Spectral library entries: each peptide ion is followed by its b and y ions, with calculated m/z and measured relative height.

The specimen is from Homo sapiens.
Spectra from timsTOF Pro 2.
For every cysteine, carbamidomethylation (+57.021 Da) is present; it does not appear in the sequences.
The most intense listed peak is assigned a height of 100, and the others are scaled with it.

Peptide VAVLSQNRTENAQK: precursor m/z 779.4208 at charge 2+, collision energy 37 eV
270.181;80.13 "b3"
346.208;35.11 "y3"
589.294;49.66 "y5"
598.356;58.94 "b6"
712.399;39.75 "b7"
846.443;33.11 "y7"
960.486;44.36 "y8"
1088.544;54.98 "y9"
1098.590;100.00 "b10"
1175.576;52.98 "y10"
1212.633;31.79 "b11"
1283.670;53.66 "b12"
1288.660;13.90 "y11"
1411.729;38.40 "b13"

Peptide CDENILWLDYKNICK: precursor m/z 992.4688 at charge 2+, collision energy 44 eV
307.143;48.85 "y2"
405.107;81.59 "b3"
519.150;100.00 "b4"
534.270;50.59 "y4"
632.234;88.53 "b5"
662.365;51.71 "y5"
745.319;51.17 "b6"
825.429;46.56 "y6"
931.398;33.91 "b7"
940.456;27.00 "y7"
1044.482;56.88 "b8"
1053.540;45.97 "y8"
1159.509;37.94 "b9"
1239.619;28.15 "y9"
1352.703;45.97 "y10"
1564.710;27.00 "b12"

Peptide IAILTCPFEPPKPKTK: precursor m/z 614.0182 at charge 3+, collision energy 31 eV
298.213;93.99 "b3"
398.258;46.46 "y7++"
411.297;50.29 "b4"
473.308;32.25 "y4"
512.344;33.89 "b5"
536.313;85.79 "y9++"
584.840;100.00 "y10++"
664.855;39.89 "y11++"
698.456;35.52 "y6"
715.379;28.96 "y12++"
771.921;36.06 "y13++"
795.509;56.84 "y7"
828.463;43.16 "y14++"
863.982;79.79 "y15++"
916.496;38.26 "b8"
924.551;43.73 "y8"
1071.620;20.76 "y9"
1168.672;31.15 "y10"
1429.751;25.68 "y12"

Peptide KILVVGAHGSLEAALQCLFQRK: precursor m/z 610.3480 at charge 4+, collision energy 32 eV
355.270;25.85 "b3"
409.766;47.71 "b8++"
426.231;90.82 "y6++"
431.272;51.17 "y3"
438.277;100.00 "b9++"
481.793;58.64 "b10++"
490.261;62.06 "y7++"
538.335;31.62 "b11++"
546.803;42.53 "y8++"
553.407;56.30 "b5"
578.341;43.68 "y4"
602.856;76.42 "b12++"
610.429;12.07 "b6"
638.375;93.70 "b13++"
673.893;86.23 "b14++"
681.466;58.06 "b7"
682.361;62.65 "y11++"
691.425;91.36 "y5"
730.435;51.17 "b15++"
782.419;55.76 "y13++"
810.930;27.59 "y14++"
818.525;12.65 "b8"
851.456;88.53 "y6"
879.459;66.65 "y15++"
914.978;37.35 "y16++"
943.489;77.00 "y17++"
979.514;37.35 "y7"
993.023;48.85 "y18++"
1042.557;35.06 "y19++"
1092.598;30.47 "y8"
1099.099;34.47 "y20++"
1163.635;23.56 "y9"
1204.705;24.71 "b12"
1234.672;6.32 "y10"
1459.863;24.71 "b15"